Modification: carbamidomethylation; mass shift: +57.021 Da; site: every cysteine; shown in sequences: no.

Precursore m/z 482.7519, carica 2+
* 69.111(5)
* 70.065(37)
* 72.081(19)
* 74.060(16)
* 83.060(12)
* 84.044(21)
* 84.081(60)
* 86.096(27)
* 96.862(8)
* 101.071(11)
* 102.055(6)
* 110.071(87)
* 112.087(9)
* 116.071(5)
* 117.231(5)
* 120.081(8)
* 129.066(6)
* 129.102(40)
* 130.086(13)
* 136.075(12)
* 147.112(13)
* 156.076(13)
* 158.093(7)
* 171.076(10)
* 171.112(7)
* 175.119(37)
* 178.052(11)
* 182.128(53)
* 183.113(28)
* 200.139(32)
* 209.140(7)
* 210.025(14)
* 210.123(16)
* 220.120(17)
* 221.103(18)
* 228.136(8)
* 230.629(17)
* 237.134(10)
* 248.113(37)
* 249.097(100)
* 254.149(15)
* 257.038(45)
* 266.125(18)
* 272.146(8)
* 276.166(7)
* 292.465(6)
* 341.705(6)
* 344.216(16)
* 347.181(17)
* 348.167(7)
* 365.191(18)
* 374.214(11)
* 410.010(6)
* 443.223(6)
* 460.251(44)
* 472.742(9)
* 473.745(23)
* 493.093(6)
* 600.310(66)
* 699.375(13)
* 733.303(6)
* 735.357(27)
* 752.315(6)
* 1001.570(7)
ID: QHVPEAQR
Confidence: probable, 90%
Calculated monoisotopic mass: 963.4886 Da | Mass error: +0.6 ppm | Intensity explained: 45% | Source protein: Intraflagellar transport protein 172 homolog (Ift172, Q6VH22)
Peak annotations:
y1+: 175.119
y3+: 374.214
y5+: 600.310
y6+: 699.375
b2+: 266.125
b3+: 365.191
y1-NH3+: 158.093
b2-H2O+: 248.113
b2-NH3+: 249.097
b3-H2O+: 347.181
b3-NH3+: 348.167
a1+: 101.071
prec-H2O++: 473.745
internal HV-CO: 209.140
internal HV: 237.134
imm. P: 70.065
imm. V: 72.081
imm. E-H2O: 84.044
imm. E: 102.055
imm. H: 110.071
imm. R-NH3: 112.087

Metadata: Material from Mus musculus was analysed. Experimental condition: strain: C57BL/6J; material: testis; time: 8 weeks of age; extract: calmodulin immunoprecipitation eluate. The peptides come from proteins digested with trypsin. Instrument | Q Exactive HF. These are deconvoluted peaks, so an ion of higher charge, the precursor included, can appear at its 1+ m/z.